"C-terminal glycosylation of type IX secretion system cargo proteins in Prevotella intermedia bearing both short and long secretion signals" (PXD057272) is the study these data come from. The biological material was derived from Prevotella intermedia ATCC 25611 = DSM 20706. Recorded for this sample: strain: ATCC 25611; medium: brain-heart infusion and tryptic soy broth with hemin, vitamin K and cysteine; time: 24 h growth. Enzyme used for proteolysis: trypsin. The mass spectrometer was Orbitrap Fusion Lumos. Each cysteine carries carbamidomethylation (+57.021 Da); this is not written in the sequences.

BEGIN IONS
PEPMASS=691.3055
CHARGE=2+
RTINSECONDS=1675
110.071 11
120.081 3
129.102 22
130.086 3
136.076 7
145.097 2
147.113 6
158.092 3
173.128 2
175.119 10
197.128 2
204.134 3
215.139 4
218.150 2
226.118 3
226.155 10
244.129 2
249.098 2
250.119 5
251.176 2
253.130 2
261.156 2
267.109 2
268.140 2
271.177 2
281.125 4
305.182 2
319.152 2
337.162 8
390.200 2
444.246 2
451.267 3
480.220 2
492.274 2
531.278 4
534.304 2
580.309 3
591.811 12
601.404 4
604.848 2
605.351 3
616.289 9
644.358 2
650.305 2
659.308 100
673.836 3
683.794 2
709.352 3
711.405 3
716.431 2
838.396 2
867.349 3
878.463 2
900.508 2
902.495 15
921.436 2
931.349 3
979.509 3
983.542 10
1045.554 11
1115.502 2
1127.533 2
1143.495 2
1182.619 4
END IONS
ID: (-17.03)-QREM(+15.99)EEEYLR
Confidence in the match: 0.90
Runners-up: none in contention
PTMs: cyclisation to pyroglutamate on the N-terminus and oxidation on M4; Formula: C57H88N16O22S; Calculated mass: 1380.5980 Da; Precursor error: -1.1 ppm; Cleavages seen: 6 of 9; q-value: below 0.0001
Ion assignments:
y1: 175.12
y3: 451.27
y4: 580.31
y5: 709.35
y6: 838.40
b2: 268.14
b7: 931.35
y1-NH3: 158.09
y2-NH3: 271.18
y7-CH4SO: 921.44
b4-CH4SO: 480.22
b7-CH4SO: 867.35
b9-CH4SO: 1143.50
precursor-CH4SO++: 659.31
immonium Y: 136.08